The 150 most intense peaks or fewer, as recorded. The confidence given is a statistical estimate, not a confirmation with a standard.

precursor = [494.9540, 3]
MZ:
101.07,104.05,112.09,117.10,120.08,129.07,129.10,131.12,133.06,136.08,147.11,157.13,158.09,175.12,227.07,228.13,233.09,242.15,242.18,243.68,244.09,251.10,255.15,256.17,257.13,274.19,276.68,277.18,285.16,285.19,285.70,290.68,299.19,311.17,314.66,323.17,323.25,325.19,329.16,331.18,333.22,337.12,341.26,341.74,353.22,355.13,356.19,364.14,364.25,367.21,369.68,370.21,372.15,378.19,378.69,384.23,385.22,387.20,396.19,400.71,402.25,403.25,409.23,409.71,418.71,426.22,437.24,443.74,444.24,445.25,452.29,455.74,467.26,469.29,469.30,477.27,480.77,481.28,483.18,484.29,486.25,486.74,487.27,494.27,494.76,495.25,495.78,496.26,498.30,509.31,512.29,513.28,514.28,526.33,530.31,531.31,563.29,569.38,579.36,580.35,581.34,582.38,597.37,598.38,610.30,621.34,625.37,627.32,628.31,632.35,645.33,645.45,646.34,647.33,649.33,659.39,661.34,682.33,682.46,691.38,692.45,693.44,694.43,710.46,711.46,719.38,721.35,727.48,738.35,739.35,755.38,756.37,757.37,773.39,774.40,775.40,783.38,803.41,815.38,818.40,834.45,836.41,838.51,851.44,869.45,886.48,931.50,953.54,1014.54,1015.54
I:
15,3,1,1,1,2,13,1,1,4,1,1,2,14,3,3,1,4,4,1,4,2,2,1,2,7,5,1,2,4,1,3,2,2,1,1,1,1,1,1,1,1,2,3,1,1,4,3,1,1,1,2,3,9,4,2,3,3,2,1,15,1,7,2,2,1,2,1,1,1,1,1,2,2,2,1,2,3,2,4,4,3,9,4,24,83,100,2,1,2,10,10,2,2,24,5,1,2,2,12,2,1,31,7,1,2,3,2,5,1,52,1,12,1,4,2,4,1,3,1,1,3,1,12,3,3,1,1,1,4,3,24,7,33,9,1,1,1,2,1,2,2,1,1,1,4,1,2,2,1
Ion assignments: 175.12 -> y1, 274.19 -> y2, 402.25 -> y3, 530.31 -> y4, 645.33 -> y5, 323.17 -> y5²⁺, 773.39 -> y6, 387.20 -> y6²⁺, 886.48 -> y7, 443.74 -> y7²⁺, 1014.54 -> y9, 621.34 -> y11²⁺, 242.18 -> b2, 341.26 -> b3, 526.33 -> b5, 597.37 -> b6, 299.19 -> b6²⁺, 710.46 -> b7, 838.51 -> b8, 953.54 -> b9, 477.27 -> b9²⁺, 158.09 -> y1-NH3, 385.22 -> y3-NH3, 513.28 -> y4-NH3, 627.32 -> y5-H2O, 628.31 -> y5-NH3, 314.66 -> y5-NH3²⁺, 755.38 -> y6-H2O, 756.37 -> y6-NH3, 378.19 -> y6-H2O²⁺, 869.45 -> y7-NH3, 563.29 -> y10-NH3²⁺, 323.25 -> b3-H2O, 452.29 -> b4-NH3, 509.31 -> b5-NH3, 579.36 -> b6-H2O, 580.35 -> b6-NH3, 290.68 -> b6-NH3²⁺, 692.45 -> b7-H2O, 693.44 -> b7-NH3, 569.38 -> a6, 682.46 -> a7, 129.07 -> int. GA, 242.15 -> int. IQ, 244.09 -> int. QD, 257.13 -> int. QQ, 370.21 -> int. QGAI, 372.15 -> int. QDQ, 101.07 -> immonium Q, 112.09 -> immonium R-NH3, 378.69 -> y6-H2O²⁺ isotope, 403.25 -> y3 isotope, 444.24 -> y7²⁺ isotope, 514.28 -> y4-NH3 isotope, 531.31 -> y4 isotope, 598.38 -> b6 isotope, 646.34 -> y5 isotope, 711.46 -> b7 isotope, 774.40 -> y6 isotope, 775.40 -> y6 2nd isotope, 1015.54 -> y9 isotope
Putative peptide: LKVQGAIQDQQVR
Assignment confidence: 0.98
PTMs: none | Elemental formula: C63H111N21O20 | Share of listed intensity explained: 49% | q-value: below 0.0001 | Species: Nitratidesulfovibrio vulgaris
Probable co-eluting peptide: LGGGAWQSSK/2 at m/z 495.76, with 147.11 -> y1, 228.13 -> b3, 285.16 -> b4, 356.19 -> b5, 757.37 -> b8

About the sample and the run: Species in the dataset: Nitratidesulfovibrio vulgaris str. Hildenborough and Methanococcus maripaludis S2. Proteins were digested with trypsin. The spectra come from Orbitrap Exploris 480, and fragmentation was by HCD.